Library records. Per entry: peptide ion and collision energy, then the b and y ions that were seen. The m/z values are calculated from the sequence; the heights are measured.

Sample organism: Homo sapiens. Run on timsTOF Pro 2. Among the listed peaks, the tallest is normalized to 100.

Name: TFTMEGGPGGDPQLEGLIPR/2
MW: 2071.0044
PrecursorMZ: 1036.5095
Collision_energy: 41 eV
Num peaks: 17
272.172 100 y2
385.256 30 y3
481.212 30 b4
555.361 53 y5
610.254 36 b5
667.276 57 b6
684.404 16 y6
724.297 27 b7
797.488 15 y7
1022.599 37 y9
1050.420 35 b11
1194.648 33 y11
1275.531 33 b13
1348.722 19 y13
1388.615 33 b14
1405.743 40 y14
1462.765 24 y15

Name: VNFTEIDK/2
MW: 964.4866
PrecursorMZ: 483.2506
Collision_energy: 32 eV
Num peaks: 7
262.140 100 y2
375.224 52 y3
462.235 89 b4
504.266 58 y4
605.314 43 y5
752.383 67 y6
866.425 9 y7

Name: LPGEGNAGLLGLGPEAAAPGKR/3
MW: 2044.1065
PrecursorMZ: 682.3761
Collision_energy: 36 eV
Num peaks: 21
303.214 73 y2
448.751 100 y9++
457.288 86 y4
528.325 47 y5
599.362 37 y6
618.857 67 y13++
670.399 59 y7
696.331 57 b8
703.909 51 y15++
799.442 23 y8
809.415 34 b9
889.481 27 y19++
896.495 14 y9
922.499 21 b10
953.516 23 y10
979.521 32 b11
1066.600 26 y11
1092.605 35 b12
1123.622 42 y12
1149.626 32 b13
1236.706 24 y13

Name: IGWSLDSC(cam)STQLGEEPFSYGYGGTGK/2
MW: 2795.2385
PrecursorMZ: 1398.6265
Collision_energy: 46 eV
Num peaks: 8
419.225 75 y5
639.310 100 y7
802.373 48 y8
919.398 12 b8
1133.526 29 y11
1235.536 62 b11
1348.620 64 b12
1663.727 63 b15

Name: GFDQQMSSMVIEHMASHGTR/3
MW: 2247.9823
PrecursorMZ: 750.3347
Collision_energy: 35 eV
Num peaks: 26
320.124 72 b3
448.183 66 b4
448.711 38 y8++
470.247 68 y4
557.279 26 y5
569.775 49 y10++
576.241 44 b5
619.309 30 y11++
628.316 81 y6
684.829 50 y12++
707.282 34 b6
728.345 39 y13++
759.357 22 y7
771.861 100 y14++
794.314 35 b7
837.381 38 y15++
881.346 32 b8
896.416 41 y8
901.411 70 y16++
965.440 45 y17++
987.419 34 b18++
1012.386 43 b9
1022.953 62 y18++
1025.458 41 y9
1111.455 21 b10
1673.756 12 y15

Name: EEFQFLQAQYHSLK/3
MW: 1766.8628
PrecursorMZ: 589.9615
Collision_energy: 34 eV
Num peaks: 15
259.092 83 b2
347.229 24 y3
406.161 62 b3
484.288 42 y4
544.298 79 y9++
617.833 65 y10++
647.351 50 y5
681.288 21 b5
681.862 91 y11++
775.410 52 y6
794.372 100 b6
811.386 23 b13++
846.447 23 y7
974.505 57 y8
1087.589 41 y9

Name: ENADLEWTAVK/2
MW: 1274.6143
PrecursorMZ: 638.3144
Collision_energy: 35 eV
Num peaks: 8
246.181 100 y2
418.266 29 y4
604.345 81 y5
733.388 98 y6
846.472 32 y7
961.499 91 y8
1032.536 24 y9
1146.579 52 y10

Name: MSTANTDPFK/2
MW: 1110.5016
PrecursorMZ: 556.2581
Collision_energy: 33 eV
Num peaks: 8
294.181 65 y2
391.234 100 y3
506.261 29 y4
607.309 48 y5
721.352 56 y6
792.389 85 y7
893.436 69 y8
980.468 88 y9

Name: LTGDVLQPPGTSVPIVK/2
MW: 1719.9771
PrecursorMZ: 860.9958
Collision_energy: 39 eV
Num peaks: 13
246.181 30 y2
387.187 35 b4
456.318 37 y4
486.256 10 b5
599.340 49 b6
727.398 100 b7
743.466 22 y7
800.488 15 y8
824.451 39 b8
897.540 16 y9
994.593 48 y10
1122.652 27 y11
1235.736 22 y12

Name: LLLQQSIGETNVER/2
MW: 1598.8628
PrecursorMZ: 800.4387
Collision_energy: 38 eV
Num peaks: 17
340.259 56 b3
403.230 64 y3
468.318 50 b4
517.273 47 y4
596.377 79 b5
618.321 100 y5
683.409 84 b6
747.363 16 y6
804.385 60 y7
853.514 39 b8
917.469 39 y8
982.557 16 b9
1004.501 82 y9
1132.559 41 y10
1260.618 18 y11
1296.716 24 b12
1373.702 61 y12

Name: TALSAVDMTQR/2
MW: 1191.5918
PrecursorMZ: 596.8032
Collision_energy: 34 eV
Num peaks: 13
286.176 86 b3
303.178 35 y2
373.208 26 b4
444.245 43 b5
535.266 64 y4
543.314 54 b6
650.293 100 y5
749.361 45 y6
820.398 83 y7
890.429 31 b9
907.430 50 y8
1020.514 42 y9
1091.551 40 y10